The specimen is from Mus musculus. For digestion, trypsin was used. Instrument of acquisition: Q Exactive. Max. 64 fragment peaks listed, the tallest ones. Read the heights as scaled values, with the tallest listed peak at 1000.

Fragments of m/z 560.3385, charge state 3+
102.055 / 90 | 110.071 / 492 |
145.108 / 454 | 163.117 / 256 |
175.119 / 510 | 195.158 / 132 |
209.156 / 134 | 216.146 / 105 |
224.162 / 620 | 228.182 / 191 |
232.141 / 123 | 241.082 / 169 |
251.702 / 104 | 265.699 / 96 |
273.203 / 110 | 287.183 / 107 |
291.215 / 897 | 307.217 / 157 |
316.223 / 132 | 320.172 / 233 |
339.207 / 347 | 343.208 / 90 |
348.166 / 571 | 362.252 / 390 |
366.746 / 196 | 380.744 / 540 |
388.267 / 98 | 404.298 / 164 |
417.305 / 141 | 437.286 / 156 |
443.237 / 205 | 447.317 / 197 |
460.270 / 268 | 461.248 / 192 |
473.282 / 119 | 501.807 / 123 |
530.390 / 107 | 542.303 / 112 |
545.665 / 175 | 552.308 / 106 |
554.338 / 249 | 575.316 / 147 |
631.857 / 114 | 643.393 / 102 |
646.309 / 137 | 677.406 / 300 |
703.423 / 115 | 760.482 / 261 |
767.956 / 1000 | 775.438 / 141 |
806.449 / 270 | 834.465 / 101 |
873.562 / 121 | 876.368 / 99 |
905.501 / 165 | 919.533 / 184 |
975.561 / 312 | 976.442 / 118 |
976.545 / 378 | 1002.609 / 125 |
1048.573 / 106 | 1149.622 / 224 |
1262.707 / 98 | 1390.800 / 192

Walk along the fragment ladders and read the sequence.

The precursor is at m/z 560.3385, its charge is 3+, and its neutral mass is 1677.994 Da.

y ions, from the C-terminus, starting at water plus a proton (19.018):
y1 175.119: +156.101 = R
y2 447.317: +272.198 = K(+144.10)
y4 677.406: +230.089 = a gap, perhaps E + T, or M + V
y5 806.449: +129.043 = E
y6 919.533: +113.084 = L/I
y7 1048.573: +129.040 = E
y8 1149.622: +101.049 = T
y9 1262.707: +113.085 = L/I
From the last y ion to the intact peptide (MH+): 416.29 = K(+144.10) with the terminal +144.10

b ions in order from the N-terminus, measured from a proton (1.007):
b1 417.305: +416.298 = K(+144.10) with the terminal +144.10
b2 530.390: +113.085 = L/I
b4 760.482: +230.092 = a gap, perhaps E + T, or M + V
b5 873.562: +113.080 = L/I
b6 1002.609: +129.047 = E

These singly charged ions give only part of the sequence: (+144.10)-K(+144.10)LTELE<230.089>K(+144.10)R. L stands for leucine or isoleucine, which have the same mass.

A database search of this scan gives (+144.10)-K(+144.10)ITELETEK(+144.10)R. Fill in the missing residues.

230.089: TE, 230.090 by calculation
Whole peptide: calculated 1677.999 Da, measured 1677.994.

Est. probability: 0.99
Peaks accounted for: 102.055 -> immonium E | 145.108 -> whole tag | 175.119 -> y1 | 209.156 -> b1^2 | 224.162 -> y2^2 | 265.699 -> b2^2 | 307.217 -> b3-H2O^2 | 316.223 -> b3^2 | 339.207 -> y4^2 | 380.744 -> b4^2 | 417.305 -> b1 | 437.286 -> b5^2 | 447.317 -> y2 | 460.270 -> y6^2 | 501.807 -> b6^2 | 530.390 -> b2 | 554.338 -> p-H2O^3 | 575.316 -> y8^2 | 631.857 -> y9^2 | 677.406 -> y4 | 760.482 -> b4 | 806.449 -> y5 | 873.562 -> b5 | 919.533 -> y6 | 1002.609 -> b6 | 1048.573 -> y7 | 1149.622 -> y8 | 1262.707 -> y9